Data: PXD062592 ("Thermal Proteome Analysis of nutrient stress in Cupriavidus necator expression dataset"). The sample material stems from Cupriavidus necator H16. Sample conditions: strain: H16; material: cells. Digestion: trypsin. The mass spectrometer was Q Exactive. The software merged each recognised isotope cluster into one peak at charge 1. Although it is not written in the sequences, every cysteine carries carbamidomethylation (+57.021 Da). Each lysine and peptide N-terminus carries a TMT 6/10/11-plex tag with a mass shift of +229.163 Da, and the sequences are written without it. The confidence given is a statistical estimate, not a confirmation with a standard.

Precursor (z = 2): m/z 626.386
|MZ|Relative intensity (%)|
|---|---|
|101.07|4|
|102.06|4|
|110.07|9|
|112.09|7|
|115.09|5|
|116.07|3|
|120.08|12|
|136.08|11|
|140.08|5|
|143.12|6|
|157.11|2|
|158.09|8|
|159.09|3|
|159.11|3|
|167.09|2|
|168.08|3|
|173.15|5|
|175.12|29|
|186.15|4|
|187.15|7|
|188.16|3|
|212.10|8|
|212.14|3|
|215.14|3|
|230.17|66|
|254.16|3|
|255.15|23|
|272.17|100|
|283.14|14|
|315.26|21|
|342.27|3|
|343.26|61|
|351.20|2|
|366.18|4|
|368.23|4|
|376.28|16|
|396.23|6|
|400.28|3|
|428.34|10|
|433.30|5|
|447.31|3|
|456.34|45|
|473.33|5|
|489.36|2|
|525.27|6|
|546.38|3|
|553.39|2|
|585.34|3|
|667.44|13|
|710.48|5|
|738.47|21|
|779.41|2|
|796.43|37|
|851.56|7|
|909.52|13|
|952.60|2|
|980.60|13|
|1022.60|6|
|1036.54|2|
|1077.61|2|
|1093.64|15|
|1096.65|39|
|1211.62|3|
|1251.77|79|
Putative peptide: LIPNAIEPR
Probability correct: 99%
Lower-ranked matches: none
PTMs: only the fixed ones
Elemental formula: C54[13C]4H99N14[15N]O15
Calculated mass: 1250.7550 Da
Bonds covered: 8 of 8
Species: Cupriavidus necator
Measured neutral mass: 1250.757 Da
Order not shown by the fragments: none
Matched peaks: 102.06 is immonium E, 112.09 is immonium R-NH3, 157.11 is y1-H2O, 158.09 is y1-NH3, 175.12 is y1, 212.10 is int(PN), 230.17 is tag ion, 254.16 is y2-H2O, 255.15 is y2-NH3, 272.17 is y2, 283.14 is int(PNA), 315.26 is a1, 343.26 is b1, 396.23 is int(IPNA), 428.34 is a2, 456.34 is b2, 525.27 is int(PNAIE), 553.39 is b3, 585.34 is y5, 667.44 is b4, 710.48 is a5, 738.47 is b5, 779.41 is y7-NH3, 796.43 is y7, 851.56 is b6, 909.52 is y8, 952.60 is a7, 980.60 is b7, 1251.77 is p